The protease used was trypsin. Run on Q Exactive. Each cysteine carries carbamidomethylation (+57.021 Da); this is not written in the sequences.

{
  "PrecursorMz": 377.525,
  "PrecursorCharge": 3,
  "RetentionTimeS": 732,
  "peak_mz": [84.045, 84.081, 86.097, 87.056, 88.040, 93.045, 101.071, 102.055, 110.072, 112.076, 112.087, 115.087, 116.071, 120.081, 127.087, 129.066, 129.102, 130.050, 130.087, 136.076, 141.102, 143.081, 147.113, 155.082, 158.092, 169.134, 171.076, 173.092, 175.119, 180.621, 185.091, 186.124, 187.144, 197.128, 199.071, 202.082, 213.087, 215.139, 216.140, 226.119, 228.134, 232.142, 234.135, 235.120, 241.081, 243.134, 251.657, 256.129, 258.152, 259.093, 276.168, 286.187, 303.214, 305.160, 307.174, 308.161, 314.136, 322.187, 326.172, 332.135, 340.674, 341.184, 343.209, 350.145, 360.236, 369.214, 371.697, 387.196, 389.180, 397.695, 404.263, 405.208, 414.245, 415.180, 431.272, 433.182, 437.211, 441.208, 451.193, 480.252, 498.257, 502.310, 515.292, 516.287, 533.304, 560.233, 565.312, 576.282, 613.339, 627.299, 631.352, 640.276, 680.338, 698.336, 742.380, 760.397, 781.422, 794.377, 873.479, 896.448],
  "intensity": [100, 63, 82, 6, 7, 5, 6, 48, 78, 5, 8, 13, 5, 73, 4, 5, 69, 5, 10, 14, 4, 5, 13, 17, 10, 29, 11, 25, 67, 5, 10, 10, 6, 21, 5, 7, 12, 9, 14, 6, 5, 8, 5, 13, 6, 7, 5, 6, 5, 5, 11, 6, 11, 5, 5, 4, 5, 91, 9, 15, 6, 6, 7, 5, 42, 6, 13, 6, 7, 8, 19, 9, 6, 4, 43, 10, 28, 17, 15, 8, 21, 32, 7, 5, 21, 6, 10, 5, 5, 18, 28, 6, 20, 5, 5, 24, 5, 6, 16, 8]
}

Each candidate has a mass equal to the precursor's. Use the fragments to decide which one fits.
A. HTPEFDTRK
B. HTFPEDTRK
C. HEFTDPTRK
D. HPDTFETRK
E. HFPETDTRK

(D)

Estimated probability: 99%
Fragment assignments:
84.045 immonium E-H2O
84.081 immonium K-NH3
88.040 immonium D
102.055 immonium E
110.072 immonium H
112.087 immonium R-NH3
120.081 immonium F
129.102 y1-H2O
130.087 y1-NH3
147.113 y1
235.120 b2
258.152 y4-H2O++
286.187 y2-NH3
303.214 y2
332.135 b3-H2O
350.145 b3
404.263 y3
433.182 b4-H2O
451.193 b4
515.292 y4-H2O
533.304 y4
781.422 y6
896.448 y7